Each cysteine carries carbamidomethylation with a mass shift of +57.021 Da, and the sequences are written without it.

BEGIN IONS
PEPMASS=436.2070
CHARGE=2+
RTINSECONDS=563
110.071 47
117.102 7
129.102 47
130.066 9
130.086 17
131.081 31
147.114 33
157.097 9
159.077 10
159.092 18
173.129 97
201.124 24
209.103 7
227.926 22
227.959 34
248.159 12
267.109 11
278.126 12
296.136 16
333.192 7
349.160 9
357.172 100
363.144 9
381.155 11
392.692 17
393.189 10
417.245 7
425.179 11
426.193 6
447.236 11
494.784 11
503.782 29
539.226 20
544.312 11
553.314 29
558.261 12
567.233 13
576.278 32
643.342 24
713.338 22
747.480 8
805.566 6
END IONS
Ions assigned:
y5++	357.172
y1-H2O	129.102
imm(H)	110.071
y1	147.114
y4	576.278
a2	131.081
y5	713.338
b5	539.226
imm(W)	159.092
y1-NH3	130.086
y6++	392.692
b3	296.136
internal HENW	567.233
b3-H2O	278.126
b4	425.179
internal HE	267.109
internal HEN	381.155
y3	447.236
b2	159.077
internal HEN-H2O	363.144
y2	333.192
internal AH	209.103
Plausible peptides:
  SAHENWK (confidence 99%)
Modified residues: none
Chemical formula: C38H54N12O12
Precursor error: +1.2 ppm
Explained intensity: 57%
Cleavages seen: 6 of 6
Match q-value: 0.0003
Species: Heterocephalus glaber
Measured neutral mass: 870.399 Da
Order taken from the database: none

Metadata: The study's record names Mus musculus and Heterocephalus glaber. Experimental condition: extract: in-gel tryptic digest. The proteins had been digested by trypsin. Run on Orbitrap Exploris 480, fragmented with HCD.